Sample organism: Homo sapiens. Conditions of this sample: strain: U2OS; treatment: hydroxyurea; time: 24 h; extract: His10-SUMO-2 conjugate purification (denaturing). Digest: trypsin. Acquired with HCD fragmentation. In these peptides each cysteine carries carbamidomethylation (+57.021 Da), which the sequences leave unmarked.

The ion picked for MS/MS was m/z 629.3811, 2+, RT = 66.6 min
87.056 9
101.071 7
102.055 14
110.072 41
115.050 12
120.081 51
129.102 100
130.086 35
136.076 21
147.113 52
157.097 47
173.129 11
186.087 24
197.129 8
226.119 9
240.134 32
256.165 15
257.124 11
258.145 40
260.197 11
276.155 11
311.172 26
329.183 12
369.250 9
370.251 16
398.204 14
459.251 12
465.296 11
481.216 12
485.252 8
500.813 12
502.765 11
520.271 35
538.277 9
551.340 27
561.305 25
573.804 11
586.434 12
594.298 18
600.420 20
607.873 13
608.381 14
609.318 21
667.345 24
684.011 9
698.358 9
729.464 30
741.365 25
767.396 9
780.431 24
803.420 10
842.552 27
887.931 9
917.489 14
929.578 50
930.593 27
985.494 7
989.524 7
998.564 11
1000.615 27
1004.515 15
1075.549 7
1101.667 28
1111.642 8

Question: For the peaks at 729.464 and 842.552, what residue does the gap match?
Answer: Here the gap is 113.088, a match for leucine or isoleucine (L/I) with its residue mass of 113.084.

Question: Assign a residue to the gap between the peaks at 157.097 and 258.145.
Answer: The gap equals 101.048 and corresponds to threonine (T), which has a residue mass of 101.048.

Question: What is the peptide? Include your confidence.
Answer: {"[+43.0058]-ITASLEIRAIK": 0.99}

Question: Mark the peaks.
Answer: 102.055 is E immonium, 129.102 is a1, 130.086 is y1-17, 147.113 is y1, 157.097 is b1, 240.134 is b2-18, 258.145 is b2, 260.197 is y2, 311.172 is b3-18, 329.183 is b3, 398.204 is b4-18, 465.296 is y8^2+, 500.813 is y9^2+, 551.340 is y10^2+, 600.420 is y5, 729.464 is y6, 842.552 is y7, 929.578 is y8, 998.564 is b9, 1000.615 is y9, 1101.667 is y10, 1111.642 is b10

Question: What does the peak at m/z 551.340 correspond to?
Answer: m/z 551.340 = y10^2+; the last 10 residues (TASLEIRAIK), charge 2+.